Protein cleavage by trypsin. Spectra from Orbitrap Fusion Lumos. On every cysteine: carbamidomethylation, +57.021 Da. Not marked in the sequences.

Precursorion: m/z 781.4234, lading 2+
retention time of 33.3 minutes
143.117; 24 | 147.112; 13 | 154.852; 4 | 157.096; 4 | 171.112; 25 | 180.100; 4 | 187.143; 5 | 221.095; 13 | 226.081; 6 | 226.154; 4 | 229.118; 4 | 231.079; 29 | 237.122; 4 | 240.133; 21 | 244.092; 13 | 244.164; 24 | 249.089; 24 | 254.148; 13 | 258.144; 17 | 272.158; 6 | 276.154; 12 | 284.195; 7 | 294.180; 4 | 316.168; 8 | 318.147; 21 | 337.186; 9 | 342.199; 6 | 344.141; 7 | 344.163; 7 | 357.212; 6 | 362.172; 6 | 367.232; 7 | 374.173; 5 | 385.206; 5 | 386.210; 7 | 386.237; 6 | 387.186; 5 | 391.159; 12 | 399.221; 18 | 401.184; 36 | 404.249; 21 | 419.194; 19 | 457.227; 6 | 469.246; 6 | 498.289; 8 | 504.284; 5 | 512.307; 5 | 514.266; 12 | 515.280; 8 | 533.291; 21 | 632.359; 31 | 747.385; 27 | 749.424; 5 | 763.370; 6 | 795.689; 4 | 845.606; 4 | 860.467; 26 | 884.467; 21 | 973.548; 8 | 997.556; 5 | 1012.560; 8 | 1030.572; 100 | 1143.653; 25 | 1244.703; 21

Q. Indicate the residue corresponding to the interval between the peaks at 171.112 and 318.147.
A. A difference of 147.035 is observed; it matches methionine (M) with oxidation, residue mass 147.035.

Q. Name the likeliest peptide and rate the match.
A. GLM[Oxidation]TIGLLDVEKEK (prob. 0.99)

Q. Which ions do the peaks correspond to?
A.
147.112 y1
276.154 y2
404.249 y3
533.291 y4
632.359 y5
747.385 y6
860.467 y7
973.548 y8
1030.572 y9
1143.653 y10
1244.703 y11
171.112 b2
318.147 b3
419.194 b4
258.144 y2-H2O
386.237 y3-H2O
515.280 y4-H2O
1012.560 y9-H2O
254.148 b3-CH4SO
401.184 b4-H2O
514.266 b5-H2O
143.117 a2
749.424 precursor-CH4SO²⁺
221.095 internal M[Oxidation]T-CO
229.118 internal LD
231.079 internal M[Oxidation]T-H2O
249.089 internal M[Oxidation]T
272.158 internal TIG
284.195 internal IGL
342.199 internal LLD
344.141 internal DVE
344.163 internal LM[Oxidation]T-H2O
357.212 internal VEK
362.172 internal LM[Oxidation]T
387.186 internal EKE
399.221 internal GLLD
457.227 internal LDVE